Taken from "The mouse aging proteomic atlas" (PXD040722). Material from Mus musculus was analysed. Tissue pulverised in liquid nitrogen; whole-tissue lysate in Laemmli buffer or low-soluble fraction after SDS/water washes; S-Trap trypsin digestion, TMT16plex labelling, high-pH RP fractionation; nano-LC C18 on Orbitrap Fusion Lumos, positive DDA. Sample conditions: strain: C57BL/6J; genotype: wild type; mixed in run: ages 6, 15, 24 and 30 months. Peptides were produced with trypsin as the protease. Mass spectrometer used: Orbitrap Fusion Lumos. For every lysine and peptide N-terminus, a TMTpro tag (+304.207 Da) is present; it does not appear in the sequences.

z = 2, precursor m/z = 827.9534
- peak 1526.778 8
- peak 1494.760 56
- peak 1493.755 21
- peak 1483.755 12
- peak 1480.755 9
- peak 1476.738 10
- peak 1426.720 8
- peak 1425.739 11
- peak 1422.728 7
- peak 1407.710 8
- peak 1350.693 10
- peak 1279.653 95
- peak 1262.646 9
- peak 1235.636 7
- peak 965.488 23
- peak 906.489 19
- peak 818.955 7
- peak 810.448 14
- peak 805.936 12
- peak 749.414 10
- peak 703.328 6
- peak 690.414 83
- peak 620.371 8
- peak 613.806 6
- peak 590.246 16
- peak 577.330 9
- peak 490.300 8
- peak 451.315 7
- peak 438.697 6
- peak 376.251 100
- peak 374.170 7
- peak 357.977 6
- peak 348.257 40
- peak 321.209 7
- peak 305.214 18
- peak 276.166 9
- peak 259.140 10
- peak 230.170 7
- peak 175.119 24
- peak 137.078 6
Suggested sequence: APFETDISTLTR, confident
Molecular formula: C67[13C]7H120N16[15N]2O24
Mass error: +1.5 ppm
Explained intensity: 66%
Cleavages seen: 8 of 11
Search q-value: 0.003
Protein: Fructose-1,6-bisphosphatase 1 (Fbp1, Q9QXD6)
Residues: 5-16
Termini: one end was not made by the enzyme
Residues the ladder does not order: P2-F3, T5-D6, T9-L10
Annotated peaks:
376.25: b1+
1279.65: y11+
690.41: y6+
348.26: a1+
175.12: y1+
965.49: b6+
906.49: y8+
305.21: tag ion
590.25: int. PFETD
259.14: y2-NH3+
749.41: b4+
577.33: y5+
276.17: y2+
490.30: y4+
620.37: b3+
374.17: int. PFE
703.33: int. PFETDI